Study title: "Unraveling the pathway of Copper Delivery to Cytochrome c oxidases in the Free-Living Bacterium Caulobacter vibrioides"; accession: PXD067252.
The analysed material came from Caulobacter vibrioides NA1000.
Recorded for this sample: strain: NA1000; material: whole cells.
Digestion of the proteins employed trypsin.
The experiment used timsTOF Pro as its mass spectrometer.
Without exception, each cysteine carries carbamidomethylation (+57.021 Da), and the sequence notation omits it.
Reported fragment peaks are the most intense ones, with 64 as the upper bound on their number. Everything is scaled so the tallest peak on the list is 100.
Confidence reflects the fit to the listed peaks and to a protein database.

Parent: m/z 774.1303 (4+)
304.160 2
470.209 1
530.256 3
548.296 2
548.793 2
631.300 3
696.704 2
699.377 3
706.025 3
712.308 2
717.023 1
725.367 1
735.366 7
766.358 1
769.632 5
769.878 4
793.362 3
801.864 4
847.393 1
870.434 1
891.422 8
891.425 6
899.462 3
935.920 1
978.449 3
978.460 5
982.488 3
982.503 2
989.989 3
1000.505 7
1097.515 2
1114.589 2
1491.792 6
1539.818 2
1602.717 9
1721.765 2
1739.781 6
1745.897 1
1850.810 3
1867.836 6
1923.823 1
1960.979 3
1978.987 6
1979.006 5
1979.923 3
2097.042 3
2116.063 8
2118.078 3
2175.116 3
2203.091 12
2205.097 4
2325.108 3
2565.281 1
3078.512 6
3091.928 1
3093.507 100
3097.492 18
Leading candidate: RAVSLGDAETLIQHPASMTHSPYTPEER
Confidence: good
Runners-up: nothing close
Formula: C132H209N39O45S | Theoretical neutral mass: 3092.4985 Da | Precursor mass error: -2.1 ppm | Cleavages seen: 12 of 27 | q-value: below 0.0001 | Organism: Caulobacter vibrioides | Order not fixed by the main ion series: R1-D7, A8-E9, P15-T19, P22-Y23, P25-E26, E27-R28
Peaks accounted for: 3093.507 = precursor | 2203.091 = b21 | 1602.717 = y14 | 2116.063 = b20 | 891.422 = y7 | 1000.505 = b10 | 1739.781 = y15 | 1491.792 = b14 | 1867.836 = y16 | 769.632 = precursor-H2O++++ | 1979.006 = b19 | 801.864 = y14++ | 769.878 = precursor-NH3++++ | 699.377 = b7 | 1960.979 = b19-H2O | 899.462 = b9 | 706.025 = b20+++ | 982.488 = b10-H2O | 1850.810 = y16-NH3 | 530.256 = y4 | 978.449 = y8 | 631.300 = y5 | 1721.765 = y15-H2O | 548.793 = b11-H2O++ isotope | 304.160 = y2 | 548.296 = b11-H2O++